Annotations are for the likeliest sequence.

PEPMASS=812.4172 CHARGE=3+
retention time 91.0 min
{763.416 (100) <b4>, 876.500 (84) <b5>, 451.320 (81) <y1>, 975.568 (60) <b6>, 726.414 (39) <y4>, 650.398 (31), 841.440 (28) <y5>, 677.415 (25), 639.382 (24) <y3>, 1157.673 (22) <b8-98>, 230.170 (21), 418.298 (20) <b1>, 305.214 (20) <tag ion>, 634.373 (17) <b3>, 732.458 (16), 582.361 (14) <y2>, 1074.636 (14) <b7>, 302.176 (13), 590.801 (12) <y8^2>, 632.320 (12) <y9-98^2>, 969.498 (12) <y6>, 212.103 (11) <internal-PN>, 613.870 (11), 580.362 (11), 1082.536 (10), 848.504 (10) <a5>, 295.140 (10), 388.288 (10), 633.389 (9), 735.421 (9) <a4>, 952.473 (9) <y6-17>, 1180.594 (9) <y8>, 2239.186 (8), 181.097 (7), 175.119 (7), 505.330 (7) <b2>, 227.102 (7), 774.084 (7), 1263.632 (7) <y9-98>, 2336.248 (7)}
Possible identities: {"(tmtpro)-LSEEIVVT(ph)PNQDSGMK(tmtpro)": 0.99}
Theoretical neutral mass: 2434.2312 Da | Share of listed intensity explained: 75% | From protein: Zinc finger CCCH domain-containing protein 14 (Zc3h14, Q8BJ05) | Observed mass: 2434.230 Da

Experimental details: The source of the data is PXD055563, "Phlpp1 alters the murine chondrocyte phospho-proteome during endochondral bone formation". Organism: Mus musculus. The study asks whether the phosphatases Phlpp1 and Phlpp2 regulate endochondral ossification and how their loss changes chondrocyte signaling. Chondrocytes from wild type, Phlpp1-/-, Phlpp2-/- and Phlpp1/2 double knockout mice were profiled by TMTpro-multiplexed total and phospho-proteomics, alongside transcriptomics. The sample was digested using trypsin. For these measurements the instrument was Orbitrap Fusion Lumos.